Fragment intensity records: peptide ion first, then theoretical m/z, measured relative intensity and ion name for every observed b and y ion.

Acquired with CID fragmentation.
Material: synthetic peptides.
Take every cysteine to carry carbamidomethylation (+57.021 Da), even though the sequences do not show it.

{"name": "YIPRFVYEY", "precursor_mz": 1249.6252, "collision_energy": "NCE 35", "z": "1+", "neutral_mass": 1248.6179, "peakList": [[374.207,1,"b3"],[474.187,1,"y3"],[530.309,8,"b4"],[573.255,1,"y4"],[677.377,5,"b5"],[720.324,1,"y5"],[776.445,7,"b6"],[876.425,1,"y6"],[939.509,18,"b7"],[973.478,33,"y7"],[1068.551,77,"b8"],[1086.562,100,"y8"]]}

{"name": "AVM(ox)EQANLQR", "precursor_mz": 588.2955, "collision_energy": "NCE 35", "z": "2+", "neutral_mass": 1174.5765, "peakList": [[171.113,1,"b2"],[175.119,5,"y1"],[301.174,1,"y5^2"],[303.178,25,"y2"],[318.148,12,"b3"],[365.204,1,"y6^2"],[416.262,21,"y3"],[447.191,8,"b4"],[503.243,100,"y8^2"],[530.305,38,"y4"],[552.777,4,"y9^2"],[575.249,17,"b5"],[601.342,41,"y5"],[646.286,23,"b6"],[729.400,21,"y6"],[760.329,9,"b7"],[858.443,34,"y7"],[873.413,18,"b8"],[1001.472,12,"b9"],[1005.478,11,"y8"],[1104.547,1,"y9"]]}

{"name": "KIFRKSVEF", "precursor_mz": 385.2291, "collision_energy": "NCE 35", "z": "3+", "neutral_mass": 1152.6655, "peakList": [[166.086,81,"y1"],[195.131,1,"b3^2"],[242.186,1,"b2"],[273.182,1,"b4^2"],[295.129,2,"y2"],[305.166,1,"y5^2"],[337.229,2,"b5^2"],[383.216,1,"y6^2"],[389.255,1,"b3"],[394.197,1,"y3"],[430.279,14,"b7^2"],[456.751,22,"y7^2"],[481.229,3,"y4"],[494.801,100,"b8^2"],[513.293,89,"y8^2"],[545.356,1,"b4"],[609.324,1,"y5"],[673.451,1,"b5"],[760.483,1,"b6"],[765.425,1,"y6"],[859.551,1,"b7"]]}

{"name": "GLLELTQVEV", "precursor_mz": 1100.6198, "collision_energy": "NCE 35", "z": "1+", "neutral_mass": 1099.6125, "peakList": [[413.239,3,"b4"],[474.256,2,"y4"],[526.324,4,"b5"],[575.304,4,"y5"],[627.371,9,"b6"],[688.388,4,"y6"],[755.430,20,"b7"],[817.430,3,"y7"],[854.498,100,"b8"],[930.514,2,"y8"],[983.541,53,"b9"]]}

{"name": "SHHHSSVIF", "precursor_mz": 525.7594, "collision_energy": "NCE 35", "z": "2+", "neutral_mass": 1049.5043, "peakList": [[166.086,8,"y1"],[225.098,4,"b2"],[279.170,7,"y2"],[293.628,1,"b5^2"],[337.144,1,"b6^2"],[345.184,1,"y6^2"],[362.157,1,"b3"],[386.678,16,"b7^2"],[413.714,1,"y7^2"],[443.220,100,"b8^2"],[465.271,1,"y4"],[482.243,1,"y8^2"],[499.216,6,"b4"],[552.303,1,"y5"],[586.248,1,"b5"],[673.280,1,"b6"],[689.362,2,"y6"],[772.349,12,"b7"],[826.421,4,"y7"],[885.433,4,"b8"]]}

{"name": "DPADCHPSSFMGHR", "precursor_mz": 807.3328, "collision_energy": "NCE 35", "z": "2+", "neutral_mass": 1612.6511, "peakList": [[284.124,1,"b3"],[312.178,1,"y2"],[369.199,1,"y3"],[397.150,1,"b7^2"],[399.151,1,"b4"],[411.190,1,"y7^2"],[440.666,1,"b8^2"],[459.716,1,"y8^2"],[484.182,1,"b9^2"],[500.240,1,"y4"],[528.246,1,"y9^2"],[559.182,1,"b5"],[608.261,9,"y10^2"],[623.237,1,"b11^2"],[647.308,1,"y5"],[665.774,4,"y11^2"],[696.241,4,"b6"],[701.293,6,"y12^2"],[720.277,1,"b13^2"],[734.340,1,"y6"],[749.819,100,"y13^2"],[793.293,1,"b7"],[821.372,1,"y7"],[880.325,1,"b8"],[918.425,18,"y8"],[967.357,1,"b9"],[1055.484,3,"y9"],[1114.426,1,"b10"],[1215.515,2,"y10"],[1245.466,1,"b11"],[1302.488,1,"b12"],[1330.542,1,"y11"],[1401.579,1,"y12"],[1439.547,1,"b13"],[1498.631,1,"y13"]]}

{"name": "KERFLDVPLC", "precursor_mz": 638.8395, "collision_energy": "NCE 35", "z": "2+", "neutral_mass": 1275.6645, "peakList": [[179.048,1,"y1"],[258.145,1,"b2"],[292.133,5,"y2"],[389.185,50,"y3"],[395.216,1,"b6^2"],[414.246,1,"b3"],[444.751,2,"b7^2"],[488.254,21,"y4"],[493.277,10,"b8^2"],[510.271,1,"y8^2"],[549.819,52,"b9^2"],[561.314,1,"b4"],[574.792,1,"y9^2"],[603.281,1,"y5"],[674.398,6,"b5"],[716.365,1,"y6"],[789.425,38,"b6"],[863.433,1,"y7"],[888.494,100,"b7"],[985.547,2,"b8"],[1019.534,3,"y8"],[1098.631,21,"b9"],[1148.577,4,"y9"]]}

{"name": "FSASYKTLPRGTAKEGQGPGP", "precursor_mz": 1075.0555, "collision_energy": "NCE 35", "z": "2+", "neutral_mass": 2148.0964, "peakList": [[327.166,3,"y4"],[393.177,1,"b4"],[455.225,2,"y5"],[512.246,5,"y6"],[556.240,2,"b5"],[576.314,1,"b10^2"],[641.289,2,"y7"],[655.349,1,"b12^2"],[684.335,5,"b6"],[690.867,1,"b13^2"],[733.392,2,"y15^2"],[754.915,2,"b14^2"],[769.384,6,"y8"],[785.383,11,"b7"],[797.439,12,"y16^2"],[819.436,1,"b15^2"],[840.421,8,"y9"],[847.947,5,"b16^2"],[878.971,10,"y17^2"],[898.467,22,"b8"],[911.976,36,"b17^2"],[922.487,13,"y18^2"],[940.487,42,"b18^2"],[941.469,1,"y10"],[958.005,15,"y19^2"],[989.013,5,"b19^2"],[995.520,3,"b9"],[998.490,12,"y11"],[1001.521,7,"y20^2"],[1017.524,67,"b20^2"],[1151.621,10,"b10"],[1154.591,8,"y12"],[1208.642,3,"b11"],[1251.644,100,"y13"],[1309.690,4,"b12"],[1364.728,26,"y14"],[1380.727,9,"b13"],[1465.776,43,"y15"],[1508.822,26,"b14"],[1593.871,9,"y16"],[1637.865,26,"b15"],[1694.886,6,"b16"],[1756.934,2,"y17"],[1822.945,8,"b17"],[1879.966,7,"b18"]]}

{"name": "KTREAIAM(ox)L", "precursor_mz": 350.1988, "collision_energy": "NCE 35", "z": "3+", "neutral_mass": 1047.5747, "peakList": [[132.102,5,"y1"],[193.629,1,"b3^2"],[230.150,1,"b2"],[279.137,1,"y2"],[293.669,1,"b5^2"],[350.174,1,"y3"],[350.211,1,"b6^2"],[385.730,5,"b7^2"],[386.251,2,"b3"],[410.223,1,"y7^2"],[459.247,100,"b8^2"],[534.296,1,"y5"],[586.331,1,"b5"],[699.415,1,"b6"],[770.452,1,"b7"]]}

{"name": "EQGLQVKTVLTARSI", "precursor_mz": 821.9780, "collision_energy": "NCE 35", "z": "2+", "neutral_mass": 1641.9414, "peakList": [[258.108,1,"b2"],[315.130,2,"b3"],[375.235,7,"y3"],[380.240,1,"y7^2"],[392.222,1,"b7^2"],[428.214,3,"b4"],[442.745,2,"b8^2"],[446.272,11,"y4"],[492.280,1,"b9^2"],[494.811,2,"y9^2"],[544.345,2,"y10^2"],[547.320,38,"y5"],[556.273,5,"b5"],[599.346,6,"b11^2"],[608.375,4,"y11^2"],[655.341,10,"b6"],[660.404,50,"y6"],[664.917,8,"y12^2"],[693.427,37,"y13^2"],[712.915,25,"b13^2"],[756.431,29,"b14^2"],[757.457,23,"y14^2"],[759.472,35,"y7"],[783.436,4,"b7"],[860.520,99,"y8"],[884.484,5,"b8"],[983.552,10,"b9"],[988.615,100,"y9"],[1087.683,58,"y10"],[1096.636,8,"b10"],[1197.684,6,"b11"],[1215.742,35,"y11"],[1268.721,2,"b12"],[1328.826,2,"y12"],[1385.848,10,"y13"],[1511.854,1,"b14"],[1513.906,1,"y14"]]}

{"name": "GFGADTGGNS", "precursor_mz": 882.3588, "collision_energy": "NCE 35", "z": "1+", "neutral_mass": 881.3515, "peakList": [[262.119,1,"b3"],[277.114,1,"y3"],[333.156,1,"b4"],[334.136,2,"y4"],[435.183,39,"y5"],[448.183,11,"b5"],[549.230,41,"b6"],[550.210,25,"y6"],[606.252,32,"b7"],[621.247,12,"y7"],[663.273,41,"b8"],[678.269,63,"y8"],[777.316,100,"b9"],[825.337,2,"y9"]]}

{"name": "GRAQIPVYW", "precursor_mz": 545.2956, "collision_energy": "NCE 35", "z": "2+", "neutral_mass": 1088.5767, "peakList": [[205.097,30,"y1"],[207.116,1,"b4^2"],[214.130,1,"b2"],[285.167,1,"b3"],[312.185,1,"b6^2"],[368.160,55,"y2"],[413.226,4,"b4"],[443.251,38,"b8^2"],[467.229,1,"y3"],[526.310,100,"b5"],[564.282,87,"y4"],[623.362,2,"b6"],[677.366,3,"y5"],[722.431,53,"b7"],[805.424,1,"y6"],[876.461,1,"y7"],[885.494,80,"b8"]]}

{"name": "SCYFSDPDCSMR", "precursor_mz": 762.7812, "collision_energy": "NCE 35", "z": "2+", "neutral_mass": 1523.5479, "peakList": [[248.070,14,"b2"],[306.159,3,"y2"],[383.155,3,"y6^2"],[393.191,10,"y3"],[411.133,40,"b3"],[484.184,9,"y8^2"],[553.222,55,"y4"],[558.202,35,"b4"],[639.250,24,"y10^2"],[645.234,19,"b5"],[668.249,8,"y5"],[719.265,39,"y11^2"],[765.302,2,"y6"],[857.313,2,"b7"],[880.329,58,"y7"],[967.361,100,"y8"],[972.340,8,"b8"],[1114.429,76,"y9"],[1132.371,12,"b9"],[1219.403,7,"b10"],[1277.493,53,"y10"],[1350.443,12,"b11"]]}

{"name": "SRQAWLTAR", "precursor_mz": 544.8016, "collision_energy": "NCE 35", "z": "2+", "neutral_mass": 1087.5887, "peakList": [[175.119,30,"y1"],[222.122,1,"b4^2"],[244.140,31,"b2"],[246.156,9,"y2"],[315.161,1,"b5^2"],[347.204,27,"y3"],[359.206,1,"y6^2"],[371.703,2,"b6^2"],[372.199,10,"b3"],[422.227,4,"b7^2"],[423.235,2,"y7^2"],[443.236,23,"b4"],[457.746,3,"b8^2"],[460.288,44,"y4"],[501.286,15,"y8^2"],[629.315,33,"b5"],[646.367,56,"y5"],[717.404,62,"y6"],[742.399,48,"b6"],[843.447,26,"b7"],[845.463,100,"y7"],[914.484,59,"b8"],[1001.564,1,"y8"]]}